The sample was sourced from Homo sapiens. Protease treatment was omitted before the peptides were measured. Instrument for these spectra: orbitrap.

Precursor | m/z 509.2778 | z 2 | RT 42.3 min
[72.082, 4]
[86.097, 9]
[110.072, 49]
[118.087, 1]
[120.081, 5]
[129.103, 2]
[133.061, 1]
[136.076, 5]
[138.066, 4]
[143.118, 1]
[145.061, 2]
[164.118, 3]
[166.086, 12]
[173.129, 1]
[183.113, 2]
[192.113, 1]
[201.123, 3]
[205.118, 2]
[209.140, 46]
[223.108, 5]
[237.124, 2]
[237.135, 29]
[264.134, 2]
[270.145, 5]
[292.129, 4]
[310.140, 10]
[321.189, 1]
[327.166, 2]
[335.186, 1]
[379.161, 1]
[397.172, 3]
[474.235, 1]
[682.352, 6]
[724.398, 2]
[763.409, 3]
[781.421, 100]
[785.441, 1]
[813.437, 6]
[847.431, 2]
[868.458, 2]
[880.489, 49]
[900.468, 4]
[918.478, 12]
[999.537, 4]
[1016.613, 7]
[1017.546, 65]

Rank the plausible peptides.
HVGSRLYSV
Est. probability: 0.99

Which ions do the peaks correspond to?
72.082 imm. V; 86.097 imm. L/I; 110.072 imm. H; 118.087 y1+; 136.076 imm. Y; 145.061 int(GS); 205.118 y2+; 209.140 a2+; 237.135 b2+; 724.398 y6+; 763.409 y7-H2O+; 781.421 y7+; 785.441 a7+; 813.437 b7+; 880.489 y8+; 900.468 b8+; 1017.546 precursor+

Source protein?
Filamin-A (FLNA, P21333), residues 2608 to 2616.

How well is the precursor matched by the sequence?
A theoretical m/z of 509.2774 puts the error at +0.7 ppm.

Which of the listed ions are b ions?
b2, b7 and b8.